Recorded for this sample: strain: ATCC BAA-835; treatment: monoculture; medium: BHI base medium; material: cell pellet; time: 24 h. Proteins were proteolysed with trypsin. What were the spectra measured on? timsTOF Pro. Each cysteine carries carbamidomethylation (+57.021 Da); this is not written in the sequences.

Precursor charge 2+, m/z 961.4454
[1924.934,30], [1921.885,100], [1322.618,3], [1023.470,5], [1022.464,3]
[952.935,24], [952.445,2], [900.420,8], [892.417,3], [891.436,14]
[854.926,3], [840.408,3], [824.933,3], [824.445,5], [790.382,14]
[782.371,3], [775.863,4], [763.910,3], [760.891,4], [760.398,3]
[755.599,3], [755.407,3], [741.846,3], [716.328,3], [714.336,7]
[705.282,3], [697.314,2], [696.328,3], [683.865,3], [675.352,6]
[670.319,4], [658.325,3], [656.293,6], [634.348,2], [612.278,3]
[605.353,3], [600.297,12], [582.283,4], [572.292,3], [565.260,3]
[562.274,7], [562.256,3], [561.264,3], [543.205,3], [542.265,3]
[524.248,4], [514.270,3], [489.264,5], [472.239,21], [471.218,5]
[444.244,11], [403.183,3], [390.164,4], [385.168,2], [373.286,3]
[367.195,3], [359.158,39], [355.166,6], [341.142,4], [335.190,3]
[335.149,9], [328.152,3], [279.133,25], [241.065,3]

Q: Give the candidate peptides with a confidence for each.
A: GSVDIQNWMTDLNLCR
Estimated confidence: 99%

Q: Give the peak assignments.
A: 335.149 y2 | 341.142 b4-H2O | 359.158 b4 | 444.244 a5 | 471.218 internal-DIQN | 472.239 b5 | 562.274 y4 | 582.283 b6-H2O | 600.297 b6 | 658.325 y5-NH3 | 675.352 y5 | 696.328 b7-H2O | 697.314 b7-NH3 | 714.336 b7 | 782.371 y12(2+) | 790.382 y6 | 891.436 y7 | 900.420 b8 | 952.445 parent-H2O(2+) | 952.935 parent-NH3(2+) | 1022.464 y8 | 1322.618 y10 | 1921.885 parent

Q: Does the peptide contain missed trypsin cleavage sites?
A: No.

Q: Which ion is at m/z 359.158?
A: The identity of the m/z 359.158 peak is b4: the first 4 residues (GSVD), charge 1+.

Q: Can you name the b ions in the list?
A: b4, b5, b6, b7 and b8.

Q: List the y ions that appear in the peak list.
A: y2, y4, y5, y6, y7, y8, y10 and y12.